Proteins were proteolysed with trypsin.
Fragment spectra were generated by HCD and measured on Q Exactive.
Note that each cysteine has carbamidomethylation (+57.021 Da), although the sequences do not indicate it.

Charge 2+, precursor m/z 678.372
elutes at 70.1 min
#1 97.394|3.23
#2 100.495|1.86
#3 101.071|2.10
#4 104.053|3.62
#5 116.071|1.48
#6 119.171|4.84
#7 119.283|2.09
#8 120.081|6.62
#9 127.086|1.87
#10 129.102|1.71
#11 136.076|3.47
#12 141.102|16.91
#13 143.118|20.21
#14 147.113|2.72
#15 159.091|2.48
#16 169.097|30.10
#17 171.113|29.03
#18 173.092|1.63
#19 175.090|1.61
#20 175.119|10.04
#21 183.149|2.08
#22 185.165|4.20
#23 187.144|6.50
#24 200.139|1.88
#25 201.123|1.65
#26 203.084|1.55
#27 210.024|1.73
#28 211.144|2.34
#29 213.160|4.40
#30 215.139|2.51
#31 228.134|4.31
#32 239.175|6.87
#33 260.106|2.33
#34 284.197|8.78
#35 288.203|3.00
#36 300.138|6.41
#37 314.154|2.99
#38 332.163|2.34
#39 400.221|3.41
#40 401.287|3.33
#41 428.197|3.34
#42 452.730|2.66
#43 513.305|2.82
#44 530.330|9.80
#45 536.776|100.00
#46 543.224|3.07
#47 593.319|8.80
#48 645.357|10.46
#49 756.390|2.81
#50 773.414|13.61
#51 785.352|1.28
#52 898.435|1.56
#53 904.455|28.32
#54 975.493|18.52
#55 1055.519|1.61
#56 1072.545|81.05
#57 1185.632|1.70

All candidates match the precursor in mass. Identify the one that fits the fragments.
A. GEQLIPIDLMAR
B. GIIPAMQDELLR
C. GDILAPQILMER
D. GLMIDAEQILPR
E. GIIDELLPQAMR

Chosen: B (GIIPAMQDELLR).

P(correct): 99%
Annotation: 175.119 (y1); 288.203 (y2); 401.287 (y3); 530.330 (y4); 645.357 (y5); 773.414 (y6); 904.455 (y7); 452.730 (y7(2+)); 975.493 (y8); 1072.545 (y9); 536.776 (y9(2+)); 1185.632 (y10); 593.319 (y10(2+)); 171.113 (b2); 284.197 (b3); 513.305 (y4-NH3); 756.390 (y6-NH3); 1055.519 (y9-NH3); 143.118 (a2); 141.102 (internal PA-CO); 169.097 (internal PA); 175.090 (internal AM-CO); 183.149 (internal IP-CO); 203.084 (internal AM); 211.144 (internal IP); 260.106 (internal MQ); 300.138 (internal PAM); 428.197 (internal PAMQ); 543.224 (internal PAMQD); 101.071 (Q immonium); 104.053 (M immonium)